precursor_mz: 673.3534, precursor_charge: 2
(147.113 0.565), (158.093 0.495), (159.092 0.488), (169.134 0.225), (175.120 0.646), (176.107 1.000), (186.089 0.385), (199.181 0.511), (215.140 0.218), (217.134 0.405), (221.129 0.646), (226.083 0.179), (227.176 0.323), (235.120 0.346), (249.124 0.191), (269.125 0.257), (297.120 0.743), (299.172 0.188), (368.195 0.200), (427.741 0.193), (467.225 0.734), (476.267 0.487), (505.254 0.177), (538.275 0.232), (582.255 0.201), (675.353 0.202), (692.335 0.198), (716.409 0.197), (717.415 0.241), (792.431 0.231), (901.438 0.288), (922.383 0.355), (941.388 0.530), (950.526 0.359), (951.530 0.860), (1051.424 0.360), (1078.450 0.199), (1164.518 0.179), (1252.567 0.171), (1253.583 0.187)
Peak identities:
m/z 147.113: y1
m/z 716.409: y6
m/z 950.526: y8
m/z 226.083: b2
m/z 297.120: b3
m/z 269.125: a3
m/z 159.092: Imm-W
Ranking: {"(pyro)-QNAVPHAAQWLK": "90%"}
Modifications: cyclisation to pyroglutamate on the N-terminus
Molecular formula: C62H92N18O16
Theoretical neutral mass: 1344.6939 Da
Mass error: -1.2 ppm
Bond coverage: 5 of 11
Precursor neutral mass: 1344.692 Da
Stretches of unproven order: Q1-N2, P5-H6, A7-L11

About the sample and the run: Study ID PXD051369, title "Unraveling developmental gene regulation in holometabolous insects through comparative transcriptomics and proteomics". Sample source (organism): Bombyx mori. Sample details: material: whole animal; time: pupa, day 3 post-pupation; stage: pupa. Protein digestion was performed with trypsin. The instrument in this experiment was Orbitrap Exploris 480; ions were fragmented by HCD.